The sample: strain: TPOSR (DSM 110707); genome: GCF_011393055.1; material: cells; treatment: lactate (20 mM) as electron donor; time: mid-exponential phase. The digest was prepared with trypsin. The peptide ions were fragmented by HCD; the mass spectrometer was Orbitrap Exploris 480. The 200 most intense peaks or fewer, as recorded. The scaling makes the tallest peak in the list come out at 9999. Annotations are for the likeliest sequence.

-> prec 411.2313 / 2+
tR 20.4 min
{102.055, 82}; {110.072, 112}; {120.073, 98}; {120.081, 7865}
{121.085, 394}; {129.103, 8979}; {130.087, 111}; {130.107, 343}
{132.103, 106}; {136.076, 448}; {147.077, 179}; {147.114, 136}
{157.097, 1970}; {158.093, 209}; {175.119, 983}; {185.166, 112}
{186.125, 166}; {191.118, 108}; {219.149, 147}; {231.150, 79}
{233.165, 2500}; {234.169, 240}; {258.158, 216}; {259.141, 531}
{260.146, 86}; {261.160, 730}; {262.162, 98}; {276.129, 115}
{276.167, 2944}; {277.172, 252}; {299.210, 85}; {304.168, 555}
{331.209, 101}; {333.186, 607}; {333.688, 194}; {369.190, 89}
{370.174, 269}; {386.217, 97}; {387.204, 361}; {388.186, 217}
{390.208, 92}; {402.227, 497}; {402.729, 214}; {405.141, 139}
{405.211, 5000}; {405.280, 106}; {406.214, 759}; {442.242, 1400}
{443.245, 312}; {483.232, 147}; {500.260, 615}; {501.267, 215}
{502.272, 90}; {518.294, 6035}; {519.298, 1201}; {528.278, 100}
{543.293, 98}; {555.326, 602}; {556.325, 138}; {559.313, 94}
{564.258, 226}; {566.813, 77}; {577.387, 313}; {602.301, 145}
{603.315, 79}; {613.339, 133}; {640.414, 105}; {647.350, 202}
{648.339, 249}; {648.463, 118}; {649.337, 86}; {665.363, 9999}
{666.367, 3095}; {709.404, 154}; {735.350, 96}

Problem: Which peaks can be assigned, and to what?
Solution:
175.12,y1
276.17,y2
405.21,y3
518.29,y4
665.36,y5
333.19,y5^2
157.10,b2
304.17,b3
158.09,y1-17
258.16,y2-18
259.14,y2-17
387.20,y3-18
388.19,y3-17
648.34,y5-17
528.28,b5-18
129.10,a2
402.23,precursor-18^2
233.17,internal FL-28
261.16,internal FL
102.06,Imm-E
120.08,Imm-F
121.09,Imm-F+i
130.11,a2+i
234.17,internal FL-28+i
260.15,y2-17+i
262.16,internal FL+i
277.17,y2+i
333.69,y5^2+i
402.73,precursor-18^2+i
406.21,y3+i
519.30,y4+i
649.34,y5-17+i
666.37,y5+i

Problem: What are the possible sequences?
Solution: GVFLETR (almost certain, 98%)

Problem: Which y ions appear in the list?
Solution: y1, y2, y3, y4 and y5.